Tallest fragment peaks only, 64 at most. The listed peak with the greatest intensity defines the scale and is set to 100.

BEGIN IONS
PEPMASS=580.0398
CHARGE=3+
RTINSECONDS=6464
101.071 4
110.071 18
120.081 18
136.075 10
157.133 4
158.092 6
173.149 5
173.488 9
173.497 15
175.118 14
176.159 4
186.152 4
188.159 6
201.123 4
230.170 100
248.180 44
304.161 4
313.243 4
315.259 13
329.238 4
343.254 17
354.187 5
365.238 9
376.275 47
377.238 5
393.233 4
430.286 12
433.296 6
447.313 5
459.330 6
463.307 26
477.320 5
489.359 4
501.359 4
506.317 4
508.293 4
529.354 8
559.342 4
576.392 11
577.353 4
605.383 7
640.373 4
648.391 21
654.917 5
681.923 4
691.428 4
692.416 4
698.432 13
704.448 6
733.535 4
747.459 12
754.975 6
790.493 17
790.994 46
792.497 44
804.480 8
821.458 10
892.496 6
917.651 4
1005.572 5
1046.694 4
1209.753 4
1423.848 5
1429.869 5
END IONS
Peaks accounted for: 376.275 (y1 +K[TMT6plex]); 733.535 (y2 +K[TMT6plex]); 917.651 (y4 +AL); 459.330 (y4++); 1046.694 (y5 +E); 1209.753 (y6 +Y); 605.383 (y6++); 654.917 (y7++ +V); 698.432 (y8++ +S); 343.254 (b1 +[TMT6plex]-L); 430.286 (b2 +S); 529.354 (b3 +V); 692.416 (b4 +Y); 821.458 (b5 +E); 892.496 (b6 +A); 1005.572 (b7 +L); 681.923 (b8++ +K[TMT6plex]); 315.259 (a1); 501.359 (a3); 136.075 (imm. Y); 230.170 (intact tag)
Sequence: [TMT6plex]-LSVYEALK[TMT6plex]K[TMT6plex]
Est. probability: 99%
PTMs: a TMT 6/10/11-plex tag on the N-terminus, a TMT 6/10/11-plex tag on K8 and a TMT 6/10/11-plex tag on K9 | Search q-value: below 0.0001

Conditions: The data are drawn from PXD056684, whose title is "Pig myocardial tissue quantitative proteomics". The sample comes from Sus scrofa domesticus. For digestion, trypsin was used. Data were collected with HCD fragmentation on Orbitrap Fusion.